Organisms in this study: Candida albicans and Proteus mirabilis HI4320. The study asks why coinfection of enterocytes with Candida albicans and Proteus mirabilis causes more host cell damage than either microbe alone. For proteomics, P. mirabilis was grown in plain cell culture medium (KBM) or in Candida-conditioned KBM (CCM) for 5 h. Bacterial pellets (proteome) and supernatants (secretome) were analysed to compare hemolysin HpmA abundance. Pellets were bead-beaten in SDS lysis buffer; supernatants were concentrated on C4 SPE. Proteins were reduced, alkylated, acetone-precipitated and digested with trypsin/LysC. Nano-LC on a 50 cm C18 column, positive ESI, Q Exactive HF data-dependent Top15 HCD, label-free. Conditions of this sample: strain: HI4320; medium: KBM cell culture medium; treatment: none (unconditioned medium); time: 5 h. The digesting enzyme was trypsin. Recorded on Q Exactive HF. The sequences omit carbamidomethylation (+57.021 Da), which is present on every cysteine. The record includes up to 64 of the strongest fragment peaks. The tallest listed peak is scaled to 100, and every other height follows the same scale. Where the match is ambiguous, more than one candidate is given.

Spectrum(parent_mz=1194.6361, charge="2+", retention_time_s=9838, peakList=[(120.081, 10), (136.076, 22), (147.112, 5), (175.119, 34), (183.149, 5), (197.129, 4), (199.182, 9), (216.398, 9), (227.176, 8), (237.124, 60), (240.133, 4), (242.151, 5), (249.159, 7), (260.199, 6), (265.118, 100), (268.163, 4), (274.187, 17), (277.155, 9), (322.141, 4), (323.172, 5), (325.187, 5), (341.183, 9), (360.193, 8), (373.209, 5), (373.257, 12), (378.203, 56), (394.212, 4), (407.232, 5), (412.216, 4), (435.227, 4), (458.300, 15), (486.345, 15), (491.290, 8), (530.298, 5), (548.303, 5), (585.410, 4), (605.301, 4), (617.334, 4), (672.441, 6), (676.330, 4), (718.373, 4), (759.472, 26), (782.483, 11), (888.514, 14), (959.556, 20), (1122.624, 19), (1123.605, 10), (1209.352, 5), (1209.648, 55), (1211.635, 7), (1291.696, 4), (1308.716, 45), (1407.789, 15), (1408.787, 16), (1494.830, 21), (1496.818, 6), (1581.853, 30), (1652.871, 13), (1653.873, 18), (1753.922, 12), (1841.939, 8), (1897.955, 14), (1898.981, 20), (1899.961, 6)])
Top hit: TYLLGSTASSVVSYAESSVLVVR
Chance of being right: 99%
Modifications: none
Elemental formula: C106H174N26O36
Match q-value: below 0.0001
Protein: Universal stress protein F (uspF, B4EVN0)
Measured neutral mass: 2387.258 Da
Order not fixed by the main ion series: T1-Y2
Matched peaks:
mz,ion
175.119,y1
274.187,y2
373.257,y3
486.345,y4
585.410,y5
672.441,y6
759.472,y7
888.514,y8
959.556,y9
1122.624,y10
1209.648,y11
1308.716,y12
1407.789,y13
1494.830,y14
1581.853,y15
1652.871,y16
1753.922,y17
265.118,b2
378.203,b3
491.290,b4
548.303,b5
1291.696,y12-NH3
360.193,b3-H2O
530.298,b5-H2O
617.334,b6-H2O
718.373,b7-H2O
237.124,a2
199.182,internal-LL-CO
227.176,internal-LL
249.159,internal-YL-CO
277.155,internal-YL
322.141,internal-SYA
373.209,internal-SSVV
136.076,immonium Y
1408.787,y13 iso1
1653.873,y16 iso1